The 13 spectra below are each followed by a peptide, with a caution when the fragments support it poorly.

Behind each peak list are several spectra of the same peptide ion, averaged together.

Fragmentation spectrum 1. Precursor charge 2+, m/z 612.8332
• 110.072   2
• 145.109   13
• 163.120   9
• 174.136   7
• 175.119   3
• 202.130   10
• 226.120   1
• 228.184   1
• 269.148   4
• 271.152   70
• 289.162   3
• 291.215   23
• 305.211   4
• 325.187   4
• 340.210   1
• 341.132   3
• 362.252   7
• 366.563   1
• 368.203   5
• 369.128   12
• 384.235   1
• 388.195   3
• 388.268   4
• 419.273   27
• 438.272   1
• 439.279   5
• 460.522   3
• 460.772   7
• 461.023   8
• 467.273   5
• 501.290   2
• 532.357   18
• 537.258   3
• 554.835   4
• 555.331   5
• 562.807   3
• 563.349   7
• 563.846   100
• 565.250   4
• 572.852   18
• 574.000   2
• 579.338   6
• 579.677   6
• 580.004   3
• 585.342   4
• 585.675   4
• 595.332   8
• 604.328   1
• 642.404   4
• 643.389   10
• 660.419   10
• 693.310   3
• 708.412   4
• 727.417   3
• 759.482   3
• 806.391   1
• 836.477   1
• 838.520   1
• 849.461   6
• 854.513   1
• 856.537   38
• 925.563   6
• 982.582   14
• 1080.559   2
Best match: [+144.1021]-GS[+79.9663]PVQLGAK[+144.1021] - 0.99
PTMs: an iTRAQ 4-plex tag on the N-terminus, phosphorylation on S2 and an iTRAQ 4-plex tag on K9
Assignments: 145.109 (tag ion); 174.136 (a1); 202.130 (b1); 271.152 (b2-H3PO4); 291.215 (y1); 325.187 (internal-PVQ); 341.132 (a2); 362.252 (y2); 368.203 (b3-H3PO4); 369.128 (b2); 419.273 (y3); 438.272 (internal-PVQL); 467.273 (b4-H3PO4); 532.357 (y4); 537.258 (a4); 563.846 (p-H3PO4^2); 565.250 (b4); 595.332 (b5-H3PO4); 643.389 (y5-NH3); 660.419 (y5); 693.310 (b5); 708.412 (b6-H3PO4); 759.482 (y6); 806.391 (b6); 836.477 (b8-H3PO4); 856.537 (y7); 925.563 (y8-H3PO4)

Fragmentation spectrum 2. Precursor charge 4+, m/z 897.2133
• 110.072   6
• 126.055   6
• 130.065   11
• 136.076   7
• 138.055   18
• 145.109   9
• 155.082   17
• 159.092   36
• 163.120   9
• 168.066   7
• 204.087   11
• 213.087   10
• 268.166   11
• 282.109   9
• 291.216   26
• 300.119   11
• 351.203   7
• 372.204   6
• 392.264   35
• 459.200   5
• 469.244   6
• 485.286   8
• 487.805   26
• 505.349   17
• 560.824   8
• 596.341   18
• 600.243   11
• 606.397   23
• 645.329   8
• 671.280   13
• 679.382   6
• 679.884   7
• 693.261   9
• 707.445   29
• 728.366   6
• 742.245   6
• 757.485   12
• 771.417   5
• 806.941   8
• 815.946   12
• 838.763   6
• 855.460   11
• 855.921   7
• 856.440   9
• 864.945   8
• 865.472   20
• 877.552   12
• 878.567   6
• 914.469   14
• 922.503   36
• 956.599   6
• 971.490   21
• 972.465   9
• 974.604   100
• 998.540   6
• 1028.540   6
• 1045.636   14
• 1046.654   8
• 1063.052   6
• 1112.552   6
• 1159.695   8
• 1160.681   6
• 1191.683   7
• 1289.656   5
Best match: [+144.1021]-SAS[+79.9663]IK[+144.1021]PHEAPSPSAVNPDSWNAPGLTTLTK[+144.1021] - 0.50 or [+144.1021]-S[+79.9663]ASIK[+144.1021]PHEAPSPSAVNPDSWNAPGLTTLTK[+144.1021] - 0.45
Assignments, taking the likeliest candidate: 110.072 (immonium H); 145.109 (tag ion); 155.082 (internal-PG); 159.092 (immonium W); 213.087 (internal-PD); 268.166 (internal-PGL); 282.109 (internal-PDS-H2O); 291.216 (y1); 300.119 (internal-PDS); 372.204 (b3-H3PO4); 392.264 (y2); 459.200 (internal-SWNA); 469.244 (internal-PSAVN); 485.286 (b4-H3PO4); 487.805 (y8^2); 505.349 (y3); 560.824 (b8-H3PO4^2); 596.341 (b9-H3PO4^2); 600.243 (internal-PDSWN); 606.397 (y4); 645.329 (b9^2); 671.280 (internal-PDSWNA); 707.445 (y5); 728.366 (b11-H2O^2); 757.485 (b5-H3PO4); 815.946 (b14-H3PO4^2); 855.460 (b5); 855.921 (b14-H2O^2); 877.552 (y7); 878.567 (y7 M+1); 914.469 (b15^2); 922.503 (b16-H3PO4^2); 956.599 (y8-H2O); 971.490 (b16^2); 974.604 (y8); 1028.540 (b18-H3PO4^2); 1045.636 (y9); 1046.654 (y9 M+1); 1159.695 (y10); 1160.681 (y10 M+1); 1191.683 (b9-H3PO4); 1289.656 (b9)

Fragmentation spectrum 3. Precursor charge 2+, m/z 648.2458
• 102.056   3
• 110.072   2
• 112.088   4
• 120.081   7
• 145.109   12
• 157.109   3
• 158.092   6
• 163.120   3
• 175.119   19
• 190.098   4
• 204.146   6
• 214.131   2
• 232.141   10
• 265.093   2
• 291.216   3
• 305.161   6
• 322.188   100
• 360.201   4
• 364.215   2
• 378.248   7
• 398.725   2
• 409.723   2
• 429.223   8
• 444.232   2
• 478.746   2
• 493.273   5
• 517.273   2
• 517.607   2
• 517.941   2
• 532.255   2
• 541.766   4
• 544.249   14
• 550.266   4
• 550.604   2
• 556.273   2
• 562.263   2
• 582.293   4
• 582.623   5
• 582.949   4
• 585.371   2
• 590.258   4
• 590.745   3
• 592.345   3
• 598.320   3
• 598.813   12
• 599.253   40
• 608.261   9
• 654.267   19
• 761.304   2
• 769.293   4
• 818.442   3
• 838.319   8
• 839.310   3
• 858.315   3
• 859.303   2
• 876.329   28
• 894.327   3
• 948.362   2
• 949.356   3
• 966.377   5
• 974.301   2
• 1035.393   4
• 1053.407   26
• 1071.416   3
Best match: [+144.1021]-SQS[+79.9663]DC[+57.0215]GDFR - 0.99
PTMs: an iTRAQ 4-plex tag on the N-terminus, phosphorylation on S3 and carbamidomethylation on C5
Assignments: 112.088 (immonium R-NH3); 120.081 (immonium F); 145.109 (tag ion); 157.109 (y1-H2O); 158.092 (y1-NH3); 175.119 (y1); 204.146 (a1); 232.141 (b1); 305.161 (y2-NH3); 322.188 (y2); 360.201 (b2); 429.223 (b3-H3PO4); 544.249 (b4-H3PO4); 599.253 (p-H3PO4^2); 654.267 (y5); 761.304 (b6-H3PO4); 769.293 (y6); 838.319 (y7-H3PO4); 839.310 (y7-H3PO4 M+1); 876.329 (b7-H3PO4); 966.377 (y8-H3PO4); 974.301 (b7)

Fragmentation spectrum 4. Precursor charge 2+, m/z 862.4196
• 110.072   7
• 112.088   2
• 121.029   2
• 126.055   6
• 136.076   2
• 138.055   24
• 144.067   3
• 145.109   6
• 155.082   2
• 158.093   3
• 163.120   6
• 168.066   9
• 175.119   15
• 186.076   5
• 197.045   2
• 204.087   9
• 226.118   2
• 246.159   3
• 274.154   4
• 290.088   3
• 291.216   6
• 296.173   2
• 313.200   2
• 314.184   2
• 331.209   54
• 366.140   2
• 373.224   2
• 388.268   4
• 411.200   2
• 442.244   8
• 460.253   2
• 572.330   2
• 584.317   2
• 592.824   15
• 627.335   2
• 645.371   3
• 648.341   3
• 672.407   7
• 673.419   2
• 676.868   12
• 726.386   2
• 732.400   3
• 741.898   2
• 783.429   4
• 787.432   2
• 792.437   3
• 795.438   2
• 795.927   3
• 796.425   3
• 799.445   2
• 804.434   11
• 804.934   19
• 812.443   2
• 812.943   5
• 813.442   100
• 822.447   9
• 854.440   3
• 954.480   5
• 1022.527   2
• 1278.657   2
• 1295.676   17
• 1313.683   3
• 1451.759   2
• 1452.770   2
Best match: [+144.1021]-EGVAS[+79.9663]DTAPMLPRR - 0.75 or [+144.1021]-EGVASDT[+79.9663]APMLPRR - 0.15
Assignments, taking the likeliest candidate: 112.088 (immonium R-NH3); 145.109 (tag ion); 158.093 (y1-NH3); 175.119 (y1); 246.159 (a1); 274.154 (b1); 314.184 (y2-NH3); 331.209 (y2); 648.341 (y12-H3PO4^2); 672.407 (y5); 673.419 (y5 M+1); 676.868 (y13-H3PO4^2); 726.386 (b13-H3PO4^2); 813.442 (p-H3PO4^2); 954.480 (b9-H3PO4); 1295.676 (b12-H3PO4); 1451.759 (b13-H3PO4); 1452.770 (b13-H3PO4 M+1)

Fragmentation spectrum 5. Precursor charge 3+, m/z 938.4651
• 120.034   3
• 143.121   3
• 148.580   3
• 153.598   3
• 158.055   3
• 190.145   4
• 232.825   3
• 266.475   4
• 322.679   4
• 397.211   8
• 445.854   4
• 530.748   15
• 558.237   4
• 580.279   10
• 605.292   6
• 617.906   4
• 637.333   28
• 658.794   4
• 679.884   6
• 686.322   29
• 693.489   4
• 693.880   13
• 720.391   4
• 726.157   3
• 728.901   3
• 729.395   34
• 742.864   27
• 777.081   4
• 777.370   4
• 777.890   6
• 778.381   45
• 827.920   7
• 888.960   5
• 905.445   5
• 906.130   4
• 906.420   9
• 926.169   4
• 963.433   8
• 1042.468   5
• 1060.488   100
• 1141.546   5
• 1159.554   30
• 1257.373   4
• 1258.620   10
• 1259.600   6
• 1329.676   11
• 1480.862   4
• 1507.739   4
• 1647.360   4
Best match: [+144.1021]-SK[+144.1021]SISSS[+79.9663]NPDLAVVPGSVDDEVSR - 0.20 or [+144.1021]-SK[+144.1021]SIS[+79.9663]SSNPDLAVVPGSVDDEVSR - 0.20 or [+144.1021]-SK[+144.1021]SISS[+79.9663]SNPDLAVVPGSVDDEVSR - 0.20 or [+144.1021]-S[+79.9663]K[+144.1021]SISSSNPDLAVVPGSVDDEVSR - 0.15
Assignments, taking the likeliest candidate: 397.211 (internal-PDLA); 530.748 (y10^2); 580.279 (b8^2); 605.292 (y5); 637.333 (b10-H3PO4^2); 686.322 (b10^2); 693.880 (b11-H3PO4^2); 729.395 (b12-H3PO4^2); 742.864 (b11^2); 778.381 (b12^2); 827.920 (b13^2); 906.420 (y8); 963.433 (y9); 1042.468 (y10-H2O); 1060.488 (y10); 1141.546 (b8-H2O); 1159.554 (b8); 1258.620 (y12); 1329.676 (y13)

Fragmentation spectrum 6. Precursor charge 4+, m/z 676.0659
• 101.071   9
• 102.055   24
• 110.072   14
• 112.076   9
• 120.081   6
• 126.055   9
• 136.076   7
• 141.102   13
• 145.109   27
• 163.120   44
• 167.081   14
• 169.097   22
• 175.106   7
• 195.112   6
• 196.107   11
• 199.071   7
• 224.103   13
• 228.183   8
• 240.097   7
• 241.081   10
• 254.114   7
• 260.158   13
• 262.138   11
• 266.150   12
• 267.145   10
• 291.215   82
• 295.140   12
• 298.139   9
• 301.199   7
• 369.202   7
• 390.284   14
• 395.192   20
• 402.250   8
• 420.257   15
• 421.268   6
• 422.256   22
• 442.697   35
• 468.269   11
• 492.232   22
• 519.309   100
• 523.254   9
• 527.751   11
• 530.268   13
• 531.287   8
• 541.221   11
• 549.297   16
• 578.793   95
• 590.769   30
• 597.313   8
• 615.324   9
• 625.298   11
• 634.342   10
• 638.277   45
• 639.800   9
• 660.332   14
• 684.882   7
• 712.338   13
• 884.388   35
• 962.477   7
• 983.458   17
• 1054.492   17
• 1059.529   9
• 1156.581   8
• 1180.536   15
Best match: [+144.1021]-SHVEDGDVAGS[+79.9663]PAVPPAEQDPMK[+144.1021] - 0.99
PTMs: an iTRAQ 4-plex tag on the N-terminus, phosphorylation on S11 and an iTRAQ 4-plex tag on K23
Assignments: 101.071 (immonium Q); 102.055 (immonium E); 110.072 (immonium H); 141.102 (internal-PA-CO); 145.109 (tag ion); 169.097 (internal-PA); 195.112 (internal-PP); 260.158 (y3^2); 266.150 (internal-PPA); 291.215 (y1); 298.139 (internal-PAE); 369.202 (b2); 395.192 (internal-PPAE); 422.256 (y2); 442.697 (b7^2); 468.269 (b3); 492.232 (b8^2); 519.309 (y3); 523.254 (internal-PPAEQ); 527.751 (b9^2); 530.268 (y8^2); 541.221 (internal-PAEQD); 578.793 (y9^2); 590.769 (b11-H3PO4^2); 597.313 (b4); 634.342 (y4); 638.277 (internal-PPAEQD); 712.338 (b5); 884.388 (b7); 962.477 (y7); 983.458 (b8); 1054.492 (b9); 1059.529 (y8); 1156.581 (y9); 1180.536 (b11-H3PO4)

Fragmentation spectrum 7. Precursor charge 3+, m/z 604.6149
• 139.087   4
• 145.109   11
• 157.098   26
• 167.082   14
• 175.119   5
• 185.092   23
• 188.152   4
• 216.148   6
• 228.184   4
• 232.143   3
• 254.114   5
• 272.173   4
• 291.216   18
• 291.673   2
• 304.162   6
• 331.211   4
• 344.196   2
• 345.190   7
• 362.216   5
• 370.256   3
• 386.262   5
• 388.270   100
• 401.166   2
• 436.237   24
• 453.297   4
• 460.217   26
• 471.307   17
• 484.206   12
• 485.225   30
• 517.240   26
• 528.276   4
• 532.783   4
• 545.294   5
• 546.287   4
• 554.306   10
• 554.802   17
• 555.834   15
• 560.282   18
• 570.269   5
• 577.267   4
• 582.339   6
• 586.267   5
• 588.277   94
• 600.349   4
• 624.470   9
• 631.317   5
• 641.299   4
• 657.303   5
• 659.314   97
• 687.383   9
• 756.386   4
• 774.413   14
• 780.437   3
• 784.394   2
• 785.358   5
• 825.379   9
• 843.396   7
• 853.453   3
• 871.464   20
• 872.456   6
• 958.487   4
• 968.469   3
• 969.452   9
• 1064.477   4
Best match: [+144.1021]-AEDGAAPSPSSET[+79.9663]PK[+144.1021] - 0.95
PTMs: an iTRAQ 4-plex tag on the N-terminus, phosphorylation on T13 and an iTRAQ 4-plex tag on K15
Assignments: 145.109 (tag ion); 157.098 (internal-PS-CO); 167.082 (internal-PS-H2O); 185.092 (internal-PS); 188.152 (a1); 216.148 (b1); 291.216 (y1); 344.196 (y5-H3PO4^2); 345.190 (b2); 370.256 (y2-H2O); 388.270 (y2); 401.166 (internal-PSSE); 436.237 (y7-H3PO4^2); 460.217 (b3); 471.307 (y3-H3PO4); 485.225 (y7^2); 517.240 (b4); 528.276 (y9-H3PO4^2); 560.282 (a5); 570.269 (b5-H2O); 577.267 (y9^2); 588.277 (b5); 600.349 (y4-H3PO4); 631.317 (a6); 641.299 (b6-H2O); 659.314 (b6); 687.383 (y5-H3PO4); 774.413 (y6-H3PO4); 785.358 (y5); 843.396 (b8); 871.464 (y7-H3PO4); 872.456 (y7-H3PO4 M+1); 969.452 (y7)

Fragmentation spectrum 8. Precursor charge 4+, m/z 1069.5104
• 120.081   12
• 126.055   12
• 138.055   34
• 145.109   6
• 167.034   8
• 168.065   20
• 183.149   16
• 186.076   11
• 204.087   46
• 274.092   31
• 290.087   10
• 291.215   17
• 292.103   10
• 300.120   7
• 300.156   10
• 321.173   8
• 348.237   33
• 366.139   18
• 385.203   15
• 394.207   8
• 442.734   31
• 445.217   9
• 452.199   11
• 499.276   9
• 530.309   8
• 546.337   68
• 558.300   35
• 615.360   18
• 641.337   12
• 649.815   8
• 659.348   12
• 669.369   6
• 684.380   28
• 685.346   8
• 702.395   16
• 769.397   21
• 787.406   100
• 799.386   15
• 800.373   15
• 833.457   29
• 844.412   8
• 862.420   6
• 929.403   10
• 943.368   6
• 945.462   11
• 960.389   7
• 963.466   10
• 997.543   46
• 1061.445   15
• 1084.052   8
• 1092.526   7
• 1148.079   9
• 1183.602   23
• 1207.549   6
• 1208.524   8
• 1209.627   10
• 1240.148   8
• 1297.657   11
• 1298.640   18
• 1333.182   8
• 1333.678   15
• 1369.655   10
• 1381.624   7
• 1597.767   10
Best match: [+144.1021]-NEGITQPLPDSPK[+144.1021]PMGTDQAIDALSSDFTC[+57.0215]SS[+79.9663]PTGK[+144.1021] - 0.95
PTMs: an iTRAQ 4-plex tag on the N-terminus, an iTRAQ 4-plex tag on K13, carbamidomethylation on C30, phosphorylation on S32 and an iTRAQ 4-plex tag on K36
Assignments: 120.081 (immonium F); 145.109 (tag ion); 291.215 (y1); 300.120 (internal-PDS); 300.156 (internal-EGI); 348.237 (y2); 445.217 (b3); 530.309 (a4); 546.337 (y4); 558.300 (b4); 615.360 (y5-H3PO4); 641.337 (b5-H2O); 659.348 (b5); 669.369 (internal-PDSPK[+144.1021]); 702.395 (y6-H3PO4); 769.397 (b6-H2O); 787.406 (b6); 800.373 (y6); 833.457 (b13^2); 862.420 (y7-H3PO4); 943.368 (y7-NH3); 963.466 (y8-H3PO4); 997.543 (b8); 1061.445 (y8); 1084.052 (b18^2); 1148.079 (b19^2); 1183.602 (b20^2); 1208.524 (y9); 1209.627 (b10); 1240.148 (b21^2); 1297.657 (b22^2); 1333.182 (b23^2); 1333.678 (b23^2 M+1)

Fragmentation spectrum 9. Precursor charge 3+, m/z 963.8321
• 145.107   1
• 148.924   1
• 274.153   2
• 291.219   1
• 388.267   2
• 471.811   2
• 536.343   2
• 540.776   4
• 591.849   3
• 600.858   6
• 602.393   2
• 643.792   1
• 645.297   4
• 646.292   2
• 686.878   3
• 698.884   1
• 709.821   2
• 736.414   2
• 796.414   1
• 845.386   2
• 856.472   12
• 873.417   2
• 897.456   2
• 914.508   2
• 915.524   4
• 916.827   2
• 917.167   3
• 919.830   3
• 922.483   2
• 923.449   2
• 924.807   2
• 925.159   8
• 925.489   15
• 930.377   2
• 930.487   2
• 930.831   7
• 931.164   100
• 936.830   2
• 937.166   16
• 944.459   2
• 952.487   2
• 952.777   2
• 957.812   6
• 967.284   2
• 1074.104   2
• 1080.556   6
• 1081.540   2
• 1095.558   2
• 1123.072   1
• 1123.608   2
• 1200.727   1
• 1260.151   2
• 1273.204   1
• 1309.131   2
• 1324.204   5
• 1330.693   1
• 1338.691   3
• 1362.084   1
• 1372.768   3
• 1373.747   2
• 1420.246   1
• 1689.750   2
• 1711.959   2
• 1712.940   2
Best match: [+144.1021]-EPK[+144.1021]MALK[+144.1021]ET[+79.9663]K[+144.1021]LES[+79.9663]LS[+79.9663]PK[+144.1021] - 0.90
PTMs: an iTRAQ 4-plex tag on the N-terminus, an iTRAQ 4-plex tag on K3, an iTRAQ 4-plex tag on K7, phosphorylation on T9, an iTRAQ 4-plex tag on K10, phosphorylation on S13, phosphorylation on S15 and an iTRAQ 4-plex tag on K17
Assignments: 145.107 (tag ion); 274.153 (b1); 291.219 (y1); 388.267 (y2); 931.164 (p-H3PO4^3); 957.812 (p-H2O^3); 1260.151 (y15^2)

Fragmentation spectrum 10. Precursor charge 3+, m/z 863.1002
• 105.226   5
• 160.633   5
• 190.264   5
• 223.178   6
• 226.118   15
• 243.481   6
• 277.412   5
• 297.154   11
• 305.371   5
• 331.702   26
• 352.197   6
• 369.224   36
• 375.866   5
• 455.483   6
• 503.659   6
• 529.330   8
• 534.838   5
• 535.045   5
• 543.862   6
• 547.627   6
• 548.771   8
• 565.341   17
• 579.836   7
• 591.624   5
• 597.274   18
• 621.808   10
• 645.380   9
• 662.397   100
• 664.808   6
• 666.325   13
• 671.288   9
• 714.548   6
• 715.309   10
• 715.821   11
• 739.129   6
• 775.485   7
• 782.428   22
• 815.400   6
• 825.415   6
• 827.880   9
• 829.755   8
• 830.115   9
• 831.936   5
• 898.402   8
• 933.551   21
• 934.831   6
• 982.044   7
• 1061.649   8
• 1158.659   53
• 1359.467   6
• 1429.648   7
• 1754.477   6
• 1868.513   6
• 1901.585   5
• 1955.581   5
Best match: [+144.1021]-VERPSS[+79.9663]PFSM[+15.9949]APQASLPPVPPR - 0.65 or [+144.1021]-VERPS[+79.9663]SPFSM[+15.9949]APQASLPPVPPR - 0.15 or [+144.1021]-VERPSSPFS[+79.9663]M[+15.9949]APQASLPPVPPR - 0.10
Assignments, taking the likeliest candidate: 226.118 (internal-PQ); 297.154 (internal-APQ); 331.702 (y6^2); 352.197 (y3-NH3); 369.224 (y3); 529.330 (b3); 565.341 (y5); 579.836 (y11^2); 597.274 (b9-H2O^2); 645.380 (y6-NH3); 662.397 (y6); 666.325 (b11-H3PO4^2); 671.288 (b10-NH3^2); 715.309 (b11^2); 715.821 (b11^2 M+1); 775.485 (y7); 782.428 (b6-H3PO4); 827.880 (b13^2); 898.402 (b15-NH3^2); 933.551 (y9); 1158.659 (y11); 1429.648 (b11)

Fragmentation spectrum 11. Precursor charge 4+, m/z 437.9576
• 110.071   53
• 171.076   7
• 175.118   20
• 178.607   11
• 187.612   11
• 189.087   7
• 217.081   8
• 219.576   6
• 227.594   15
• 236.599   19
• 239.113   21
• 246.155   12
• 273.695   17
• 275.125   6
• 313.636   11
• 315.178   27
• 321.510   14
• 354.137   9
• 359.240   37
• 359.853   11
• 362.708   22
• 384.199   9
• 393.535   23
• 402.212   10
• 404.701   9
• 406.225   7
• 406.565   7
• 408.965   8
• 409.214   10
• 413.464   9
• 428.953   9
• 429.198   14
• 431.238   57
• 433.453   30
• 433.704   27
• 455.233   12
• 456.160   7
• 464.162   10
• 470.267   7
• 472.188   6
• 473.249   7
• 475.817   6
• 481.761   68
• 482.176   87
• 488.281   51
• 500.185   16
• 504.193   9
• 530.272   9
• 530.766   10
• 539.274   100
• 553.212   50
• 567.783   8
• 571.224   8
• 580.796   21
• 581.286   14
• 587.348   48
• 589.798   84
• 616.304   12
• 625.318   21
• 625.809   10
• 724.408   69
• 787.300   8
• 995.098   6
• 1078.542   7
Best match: [+144.1021]-S[+79.9663]TSATDTHHVELAR - 0.95
PTMs: an iTRAQ 4-plex tag on the N-terminus and phosphorylation on S1
Assignments: 110.071 (immonium H); 171.076 (internal-TS-H2O); 175.118 (y1); 189.087 (internal-TS); 217.081 (internal-TD); 239.113 (internal-TH); 246.155 (y2); 275.125 (internal-HH); 315.178 (b2-H3PO4); 321.510 (y8^3); 354.137 (internal-DTH); 359.240 (y3); 359.853 (y9^3); 362.708 (y6^2); 393.535 (y10^3); 402.212 (b3-H3PO4); 413.464 (p-H3PO4^4); 431.238 (y7^2); 433.453 (p-H2O^4); 433.704 (p-NH3^4); 470.267 (y4-H2O); 472.188 (a3); 473.249 (b4-H3PO4); 481.761 (y8^2); 482.176 (b3-H2O); 488.281 (y4); 500.185 (b3); 504.193 (b8-H2O^2); 530.272 (y9-H2O^2); 530.766 (y9-NH3^2); 539.274 (y9^2); 553.212 (b4-H2O); 571.224 (b4); 580.796 (y10-H2O^2); 581.286 (y10-NH3^2); 587.348 (y5); 589.798 (y10^2); 616.304 (y11-H2O^2); 625.318 (y11^2); 625.809 (y11^2 M+1); 724.408 (y6); 787.300 (b6)

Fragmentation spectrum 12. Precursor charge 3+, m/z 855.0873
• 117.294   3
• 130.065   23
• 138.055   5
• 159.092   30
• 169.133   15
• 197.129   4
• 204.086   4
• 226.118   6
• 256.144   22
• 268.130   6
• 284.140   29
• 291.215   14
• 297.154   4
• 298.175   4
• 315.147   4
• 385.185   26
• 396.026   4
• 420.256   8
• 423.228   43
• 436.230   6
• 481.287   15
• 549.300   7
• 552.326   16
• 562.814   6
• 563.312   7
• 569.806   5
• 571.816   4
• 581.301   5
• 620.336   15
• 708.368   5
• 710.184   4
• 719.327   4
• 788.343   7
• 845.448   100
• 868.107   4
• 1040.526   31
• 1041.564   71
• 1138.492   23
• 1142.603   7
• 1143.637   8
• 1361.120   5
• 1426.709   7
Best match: [+144.1021]-APS[+79.9663]VASSWQPWTPVPQAEEK[+144.1021] - 0.98
PTMs: an iTRAQ 4-plex tag on the N-terminus, phosphorylation on S3 and an iTRAQ 4-plex tag on K20
Assignments: 159.092 (immonium W); 169.133 (internal-PV-CO); 197.129 (internal-PV); 226.118 (internal-QP); 256.144 (internal-PW-CO); 284.140 (internal-PW); 291.215 (y1); 297.154 (internal-PQA); 298.175 (internal-TPV); 315.147 (internal-WQ); 385.185 (internal-PWT); 420.256 (y2); 423.228 (y6^2); 481.287 (b4-H3PO4); 549.300 (y3); 552.326 (b5-H3PO4); 562.814 (y9-H2O^2); 563.312 (y9-H2O^2 M+1); 571.816 (y9^2); 581.301 (internal-PWTPV); 620.336 (y4); 719.327 (b6-H2O); 845.448 (y6); 1040.526 (b9-H3PO4); 1041.564 (y8); 1138.492 (b9); 1142.603 (y9)

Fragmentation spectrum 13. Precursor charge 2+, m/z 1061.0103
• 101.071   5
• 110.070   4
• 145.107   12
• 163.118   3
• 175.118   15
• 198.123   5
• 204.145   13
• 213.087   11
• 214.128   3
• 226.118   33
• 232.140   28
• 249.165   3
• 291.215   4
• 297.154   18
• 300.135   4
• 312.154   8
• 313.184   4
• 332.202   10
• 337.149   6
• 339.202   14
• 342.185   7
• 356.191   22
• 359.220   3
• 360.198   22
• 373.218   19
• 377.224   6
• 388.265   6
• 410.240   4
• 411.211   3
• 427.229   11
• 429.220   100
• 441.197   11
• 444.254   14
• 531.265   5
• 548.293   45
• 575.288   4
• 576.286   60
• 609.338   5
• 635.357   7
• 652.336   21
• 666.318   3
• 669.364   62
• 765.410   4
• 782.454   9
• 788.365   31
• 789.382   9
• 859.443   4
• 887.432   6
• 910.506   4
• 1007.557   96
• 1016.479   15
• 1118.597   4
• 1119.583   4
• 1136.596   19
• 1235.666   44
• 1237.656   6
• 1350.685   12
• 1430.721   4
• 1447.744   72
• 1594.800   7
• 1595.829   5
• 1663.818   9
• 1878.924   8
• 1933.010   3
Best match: [+144.1021]-SQS[+79.9663]FPDVEPQLPQAPTR - 0.99
PTMs: an iTRAQ 4-plex tag on the N-terminus and phosphorylation on S3
Assignments: 101.071 (immonium Q); 145.107 (tag ion); 175.118 (y1); 198.123 (internal-PQ-CO); 204.145 (a1); 213.087 (internal-PD); 226.118 (internal-PQ); 232.140 (b1); 297.154 (internal-PQA); 312.154 (internal-PDV); 332.202 (a2); 339.202 (internal-PQL); 342.185 (b2-H2O); 356.191 (y3-NH3); 360.198 (b2); 373.218 (y3); 410.240 (internal-LPQA); 427.229 (y4-NH3); 429.220 (b3-H3PO4); 441.197 (internal-PDVE); 444.254 (y4); 576.286 (b4-H3PO4); 609.338 (y11-H2O^2); 652.336 (y6-NH3); 669.364 (y6); 782.454 (y7); 788.365 (b6-H3PO4); 887.432 (b7-H3PO4); 910.506 (y8); 1007.557 (y9); 1016.479 (b8-H3PO4); 1118.597 (y10-H2O); 1119.583 (y10-NH3); 1136.596 (y10); 1235.666 (y11); 1350.685 (y12); 1430.721 (y13-NH3); 1447.744 (y13); 1594.800 (y14); 1595.829 (y14 M+1); 1663.818 (y15-H3PO4)

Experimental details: The sample was taken from Mus musculus. Fragmentation was carried out by HCD.